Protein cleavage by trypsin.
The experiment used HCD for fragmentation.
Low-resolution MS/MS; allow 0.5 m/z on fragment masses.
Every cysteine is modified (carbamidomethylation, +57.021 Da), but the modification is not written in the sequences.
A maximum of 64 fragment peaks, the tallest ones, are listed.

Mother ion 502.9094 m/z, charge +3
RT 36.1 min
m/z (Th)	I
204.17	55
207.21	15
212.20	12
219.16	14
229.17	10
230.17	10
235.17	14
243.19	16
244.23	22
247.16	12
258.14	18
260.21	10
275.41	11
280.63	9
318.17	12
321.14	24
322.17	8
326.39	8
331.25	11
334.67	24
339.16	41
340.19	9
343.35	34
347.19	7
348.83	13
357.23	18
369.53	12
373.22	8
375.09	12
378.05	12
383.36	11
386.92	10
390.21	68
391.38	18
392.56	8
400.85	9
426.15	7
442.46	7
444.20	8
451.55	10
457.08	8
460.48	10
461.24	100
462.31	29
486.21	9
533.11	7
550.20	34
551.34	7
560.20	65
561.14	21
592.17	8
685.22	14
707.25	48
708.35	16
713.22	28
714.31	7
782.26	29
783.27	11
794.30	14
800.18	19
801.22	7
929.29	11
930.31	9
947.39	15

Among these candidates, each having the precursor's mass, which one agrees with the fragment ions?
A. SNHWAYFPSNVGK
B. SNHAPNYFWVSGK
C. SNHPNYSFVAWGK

Candidate C, SNHPNYSFVAWGK.

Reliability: 99%
Fragment assignments: y2 at 204.17 | b3-H2O at 321.14 | b3 at 339.16 | b6^2 at 357.23 | y3-NH3 at 373.22 | y3 at 390.21 | y3 M+1 at 391.38 | b7^2 at 400.85 | y4-NH3 at 444.20 | y4 at 461.24 | y4 M+1 at 462.31 | b5-NH3 at 533.11 | b5 at 550.20 | b5 M+1 at 551.34 | y5 at 560.20 | y5 M+1 at 561.14 | y6 at 707.25 | y6 M+1 at 708.35 | b6 at 713.22 | b6 M+1 at 714.31 | y7 at 794.30 | b7 at 800.18 | b7 M+1 at 801.22 | b8 at 947.39